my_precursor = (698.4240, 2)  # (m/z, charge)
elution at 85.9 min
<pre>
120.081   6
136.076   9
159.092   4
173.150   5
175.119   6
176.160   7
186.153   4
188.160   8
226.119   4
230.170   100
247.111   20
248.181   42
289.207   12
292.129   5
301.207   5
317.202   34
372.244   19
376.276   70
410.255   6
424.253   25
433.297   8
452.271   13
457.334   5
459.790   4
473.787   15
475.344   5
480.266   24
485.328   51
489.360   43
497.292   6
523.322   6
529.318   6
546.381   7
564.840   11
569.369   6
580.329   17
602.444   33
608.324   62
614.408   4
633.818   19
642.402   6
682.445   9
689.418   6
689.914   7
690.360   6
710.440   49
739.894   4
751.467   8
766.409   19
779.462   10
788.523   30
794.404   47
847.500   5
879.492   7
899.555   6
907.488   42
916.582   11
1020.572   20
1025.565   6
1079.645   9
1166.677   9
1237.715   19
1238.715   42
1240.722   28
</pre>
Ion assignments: 136.076 -> Imm-Y, 159.092 -> Imm-W, 230.170 -> tag ion, 289.207 -> a1+, 292.129 -> int. YQ, 317.202 -> b1+, 376.276 -> y1+, 452.271 -> a2+, 480.266 -> b2+, 489.360 -> y2+, 580.329 -> a3+, 602.444 -> y3+, 608.324 -> b3+, 689.418 -> parent-H2O++, 689.914 -> parent-NH3++, 766.409 -> a4+, 788.523 -> y4+, 794.404 -> b4+, 879.492 -> a5+, 899.555 -> y5-NH3+, 907.488 -> b5+, 916.582 -> y5+, 1020.572 -> b6+, 1079.645 -> y6+
ID: [+229.1629]-SYQWLLK[+229.1629]
Confidence: very strong
Bonds covered: 6 of 6; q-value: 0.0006; Order not shown by the fragments: none

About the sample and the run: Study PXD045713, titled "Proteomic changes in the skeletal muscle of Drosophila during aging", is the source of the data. Taxon: Drosophila melanogaster. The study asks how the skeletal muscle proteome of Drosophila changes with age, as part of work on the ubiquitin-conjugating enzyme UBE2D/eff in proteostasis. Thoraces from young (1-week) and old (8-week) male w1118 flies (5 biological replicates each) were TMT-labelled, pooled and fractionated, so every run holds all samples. Sample conditions: run type: fraction series; strain: w1118; material: thorax (skeletal muscle), male; mixed conditions: age 1 week and 8 weeks; fraction: 15. Digest: trypsin. Spectra were acquired by HCD fragmentation; the instrument was Orbitrap Fusion.